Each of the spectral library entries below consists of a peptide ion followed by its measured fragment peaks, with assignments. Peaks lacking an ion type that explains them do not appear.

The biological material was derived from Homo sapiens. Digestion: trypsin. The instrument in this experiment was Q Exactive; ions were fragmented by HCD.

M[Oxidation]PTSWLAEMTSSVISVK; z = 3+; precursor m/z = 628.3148
129.102: 11 y1-H2O
130.087: 11 y1-NH3
147.113: 25 y1
157.134: 7 int. LA-CO
159.092: 21 immonium W
161.093: 6 int. TS-CO
181.098: 22 b2-CH4SO
185.130: 6 int. LA
189.088: 7 int. TS
201.088: 25 int. AE
201.125: 7 int. IS
205.102: 6 int. MT-CO
215.141: 7 y4-NH3²⁺
233.097: 10 int. MT
245.096: 19 b2
246.183: 6 y2
256.129: 5 int. SSV-H2O
274.141: 5 int. SSV
314.173: 5 int. LAE
333.214: 51 y3
346.144: 10 b3
415.165: 7 b4-H2O
433.176: 11 b4
446.300: 42 y4
545.369: 25 y5
585.309: 8 int. PTSWL
591.260: 16 a5
601.244: 11 b5-H2O
619.254: 34 b5
632.399: 36 y6
668.346: 17 b6-CH4SO
704.345: 7 a6
719.432: 100 y7
732.341: 38 b6
739.378: 9 b7-CH4SO
785.364: 6 b7-H2O
803.380: 27 b7
820.478: 88 y8
914.410: 18 b8-H2O
932.409: 43 b8
951.526: 32 y9
1080.567: 9 y10
Assignment confidence: 99%